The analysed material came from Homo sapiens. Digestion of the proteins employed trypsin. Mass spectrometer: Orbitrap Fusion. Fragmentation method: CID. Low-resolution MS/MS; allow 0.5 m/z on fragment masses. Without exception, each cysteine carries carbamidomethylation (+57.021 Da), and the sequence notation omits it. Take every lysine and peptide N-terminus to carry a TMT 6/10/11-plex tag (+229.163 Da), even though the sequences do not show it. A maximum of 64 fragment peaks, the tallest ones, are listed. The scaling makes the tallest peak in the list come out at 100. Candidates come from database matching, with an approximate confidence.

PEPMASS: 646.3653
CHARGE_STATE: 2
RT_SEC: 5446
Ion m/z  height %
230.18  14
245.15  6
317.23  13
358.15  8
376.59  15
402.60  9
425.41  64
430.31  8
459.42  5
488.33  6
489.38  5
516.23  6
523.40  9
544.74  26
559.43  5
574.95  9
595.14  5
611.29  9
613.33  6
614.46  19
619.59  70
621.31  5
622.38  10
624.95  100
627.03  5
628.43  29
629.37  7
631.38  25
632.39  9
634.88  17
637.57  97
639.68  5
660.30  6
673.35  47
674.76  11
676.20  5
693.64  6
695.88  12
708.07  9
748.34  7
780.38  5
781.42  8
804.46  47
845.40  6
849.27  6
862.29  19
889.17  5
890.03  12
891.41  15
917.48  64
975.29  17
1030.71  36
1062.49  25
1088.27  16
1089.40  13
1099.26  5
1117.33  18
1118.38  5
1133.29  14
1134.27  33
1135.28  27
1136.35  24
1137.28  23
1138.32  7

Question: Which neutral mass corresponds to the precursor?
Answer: By the relation M = (m/z − 1.00728) × 2, M is 1290.716 Da.

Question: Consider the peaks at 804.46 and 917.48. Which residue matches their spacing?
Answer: Peak-to-peak difference 113.02; matches leucine or isoleucine (L/I), residue mass 113.08.

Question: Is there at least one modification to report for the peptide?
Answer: The answer is no.

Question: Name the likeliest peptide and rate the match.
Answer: SINEMLLSR [0.99]

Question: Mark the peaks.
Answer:
- 245.15: y(2)-NH3+
- 317.23: b(1)+
- 358.15: y(3)-NH3+
- 430.31: b(2)+
- 516.23: a(3)+
- 619.59: y(5)+
- 637.57: p-H2O++
- 673.35: b(4)+
- 748.34: y(6)+
- 804.46: b(5)+
- 845.40: y(7)-NH3+
- 862.29: y(7)+
- 917.48: b(6)+
- 975.29: y(8)+
- 1030.71: b(7)+

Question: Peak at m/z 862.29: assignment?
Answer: Assignment for m/z 862.29: y(7)+, i.e. the last 7 residues (NEMLLSR), charge 1+.

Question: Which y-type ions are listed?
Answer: y5, y6, y7 and y8.

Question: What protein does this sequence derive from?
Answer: Probable E3 ubiquitin-protein ligase HECTD4 (HECTD4, Q9Y4D8), residues 78 to 86.